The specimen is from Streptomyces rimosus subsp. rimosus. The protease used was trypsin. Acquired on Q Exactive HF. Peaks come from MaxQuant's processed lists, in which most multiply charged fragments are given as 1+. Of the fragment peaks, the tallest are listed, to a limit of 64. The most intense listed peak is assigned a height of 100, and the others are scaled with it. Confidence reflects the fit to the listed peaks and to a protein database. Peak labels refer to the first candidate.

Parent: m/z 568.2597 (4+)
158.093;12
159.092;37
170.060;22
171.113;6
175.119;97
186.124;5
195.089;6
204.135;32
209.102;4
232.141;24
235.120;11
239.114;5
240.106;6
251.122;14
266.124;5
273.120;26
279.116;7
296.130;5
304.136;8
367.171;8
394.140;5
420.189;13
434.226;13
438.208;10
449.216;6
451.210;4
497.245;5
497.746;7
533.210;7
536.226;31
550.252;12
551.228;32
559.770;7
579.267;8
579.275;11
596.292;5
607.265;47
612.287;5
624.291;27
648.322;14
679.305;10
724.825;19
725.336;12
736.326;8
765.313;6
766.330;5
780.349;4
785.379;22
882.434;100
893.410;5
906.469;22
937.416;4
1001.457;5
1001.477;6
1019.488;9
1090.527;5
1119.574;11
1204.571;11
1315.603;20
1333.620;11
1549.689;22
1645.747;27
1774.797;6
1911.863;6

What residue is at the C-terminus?
That is lysine (K).

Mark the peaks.
204.135 (y2 +GK) | 434.226 (y4 +TE) | 648.322 (y6 +VD) | 785.379 (y7 +H) | 882.434 (y8 +P) | 1019.488 (y9 +H) | 1090.527 (y10 +A) | 1204.571 (y11 +N) | 1333.620 (y12 +E) | 724.825 (y13^2+ +D) | 1549.689 (y14 +T) | 1774.797 (y17 +GAP) | 1911.863 (y18 +H) | 624.291 (b6) | 937.416 (b9 +PTD) | 186.124 (y2-H2O) | 209.102 (y4-NH3^2+) | 266.124 (y5-H2O^2+) | 1001.477 (y9-H2O) | 1315.603 (y12-H2O) | 596.292 (a6) | 367.171 (internal ATHG) | 449.216 (internal PHVD) | 679.305 (internal PHVDTE) | 159.092 (imm W)

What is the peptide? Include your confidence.
#1 WATHGAPTDENAHPHVDTEGK (confidence 99%)

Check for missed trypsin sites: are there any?
No.

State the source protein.
Glutamine--fructose-6-phosphate aminotransferase [isomerizing] (glmS4, A0ABY3Z5U5), residues 79 to 99.